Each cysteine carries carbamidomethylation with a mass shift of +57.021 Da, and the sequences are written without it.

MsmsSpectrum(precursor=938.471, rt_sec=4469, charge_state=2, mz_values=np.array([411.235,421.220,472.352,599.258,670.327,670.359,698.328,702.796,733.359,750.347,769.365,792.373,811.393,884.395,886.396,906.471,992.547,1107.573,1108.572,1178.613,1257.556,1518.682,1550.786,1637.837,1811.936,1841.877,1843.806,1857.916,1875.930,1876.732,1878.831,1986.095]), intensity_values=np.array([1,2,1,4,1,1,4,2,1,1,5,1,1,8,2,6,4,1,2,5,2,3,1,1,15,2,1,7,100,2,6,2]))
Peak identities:
472.352  y(4)
992.547  y(8)
1107.573  y(9) +D
1178.613  y(10) +A
1550.786  y(13) +ICV
1637.837  y(14) +S
599.258  b(5)
698.328  b(6) +V
769.365  b(7) +A
884.395  b(8) +D
1257.556  b(11) +PFE
702.796  b(12)^2+ +M[+15.9949]
421.220  b(4)-H2O
750.347  b(13)-H2O^2+
906.471  parent-CH4SO^2+
1875.930  parent
733.359  int. PFEM[+15.9949]IV
Potential peptides:
  THSICVADPFEM[+15.9949]IVLK [confident]
Formula: C83H134N20O25S2 | Explained intensity: 75% | Backbone bonds with an ion: 8 of 15 | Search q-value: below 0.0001 | Order not fixed by the main ion series: T1-H2, I4-C5, P9-E11, I13-K16

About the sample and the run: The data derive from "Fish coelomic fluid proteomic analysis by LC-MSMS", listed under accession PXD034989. Digest: trypsin. Acquisition was done on timsTOF Pro.